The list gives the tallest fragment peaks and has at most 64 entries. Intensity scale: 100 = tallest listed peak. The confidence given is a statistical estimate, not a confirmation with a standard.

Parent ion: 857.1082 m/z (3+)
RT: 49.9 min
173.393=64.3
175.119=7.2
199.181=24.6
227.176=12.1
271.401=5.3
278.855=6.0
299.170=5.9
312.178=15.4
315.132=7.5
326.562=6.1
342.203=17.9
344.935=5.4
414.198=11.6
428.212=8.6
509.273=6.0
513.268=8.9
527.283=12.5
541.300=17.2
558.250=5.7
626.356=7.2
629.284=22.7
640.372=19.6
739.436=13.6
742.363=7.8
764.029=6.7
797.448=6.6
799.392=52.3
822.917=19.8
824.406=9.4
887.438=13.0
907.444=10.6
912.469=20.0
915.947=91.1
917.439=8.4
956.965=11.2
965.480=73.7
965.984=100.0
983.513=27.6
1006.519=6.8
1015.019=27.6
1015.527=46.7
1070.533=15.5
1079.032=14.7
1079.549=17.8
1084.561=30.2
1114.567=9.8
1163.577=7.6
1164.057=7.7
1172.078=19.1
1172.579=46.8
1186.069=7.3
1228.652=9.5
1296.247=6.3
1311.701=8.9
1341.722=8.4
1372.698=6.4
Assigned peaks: [(175.119, "y1 +R"), (312.178, "y2 +H"), (558.250, "y4 +MD"), (629.284, "y5 +A"), (742.363, "y6 +L"), (799.392, "y7 +G"), (912.469, "y8 +L"), (983.513, "y9 +A"), (1084.561, "y10 +T"), (1311.701, "y12 +NL"), (822.917, "y15++ +GFE"), (887.438, "y16++ +E"), (915.947, "y17++ +G"), (965.480, "y18++ +V"), (1015.019, "y19++ +V"), (1079.032, "y20++ +Q"), (1114.567, "y21++ +A"), (1172.078, "y22++ +D"), (227.176, "b2 +LL"), (342.203, "b3 +D"), (541.300, "b5 +AQ"), (640.372, "b6 +V"), (739.436, "b7 +V"), (1372.698, "b13"), (907.444, "y17-NH3++"), (956.965, "y18-NH3++"), (1070.533, "y20-NH3++"), (1163.577, "y22-NH3++"), (199.181, "a2"), (315.132, "int DAQ"), (414.198, "int DAQV"), (428.212, "int LDAQ"), (965.984, "y18++ isotope"), (1015.527, "y19++ isotope"), (1172.579, "y22++ isotope")]
Top hit: LLDAQVVGEGFENLTALGLAMDHR
Match confidence: confident, 99%
Modifications: none; Elemental formula: C112H181N31O36S; Error: +0.8 ppm; Backbone bonds with an ion: 19 of 23; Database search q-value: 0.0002; Protein match: UDP-N-acetylmuramoyl-L-alanyl-D-glutamate--2,6-diaminopimelate ligase (murE2, A0A0D8FTN9); Location: 9-32; Observed mass: 2568.303 Da; Order not shown by the fragments: G10-E12, M21-D22

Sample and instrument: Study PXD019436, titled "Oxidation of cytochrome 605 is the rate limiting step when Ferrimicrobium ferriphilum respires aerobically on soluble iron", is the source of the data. The sample was prepared from Ferrimicrobium acidiphilum DSM 19497. Sample details: run type: fraction series; strain: DSM 19497; material: cells; fraction: basic reverse phase fraction 03. Digestion enzyme: trypsin. Fragmentation: HCD; instrument: Orbitrap Fusion.